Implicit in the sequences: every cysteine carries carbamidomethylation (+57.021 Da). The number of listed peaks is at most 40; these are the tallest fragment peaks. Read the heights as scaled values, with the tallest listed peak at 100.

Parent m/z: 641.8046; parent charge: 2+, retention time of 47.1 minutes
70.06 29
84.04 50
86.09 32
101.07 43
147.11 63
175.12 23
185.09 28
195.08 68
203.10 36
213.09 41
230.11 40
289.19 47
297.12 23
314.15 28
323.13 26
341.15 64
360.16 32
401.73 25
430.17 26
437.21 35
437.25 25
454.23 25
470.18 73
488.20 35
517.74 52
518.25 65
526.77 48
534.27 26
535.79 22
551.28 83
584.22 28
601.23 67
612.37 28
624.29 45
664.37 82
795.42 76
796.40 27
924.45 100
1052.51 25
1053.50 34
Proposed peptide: ETQEMIDFAAK
Conf.: firm
Formula: C55H87N13O20S
Theoretical neutral mass: 1281.5911 Da
Intensity explained: 65%
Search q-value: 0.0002
Observed mass: 1281.595 Da
Annotation: imm(E-H2O) at 84.04; imm(Q) at 101.07; y1 at 147.11; a2 at 203.10; b2-H2O at 213.09; int(TQ) at 230.11; y3 at 289.19; b3-H2O at 341.15; int(MID) at 360.16; b4-H2O at 470.18; b4 at 488.20; y9-H2O^2 at 517.74; y9-NH3^2 at 518.25; y9^2 at 526.77; y5 at 551.28; b5-H2O at 601.23; y6 at 664.37; y7 at 795.42; y8 at 924.45; y9 at 1052.51

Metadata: The biological material was derived from Morus alba. Sample details: material: suspension culture cells; extract: total protein, phenol extraction, tryptic digest; time: 48 h. The protease here was trypsin. Run on 6550 iFunnel Q-TOF LC/MS, fragmented with CID.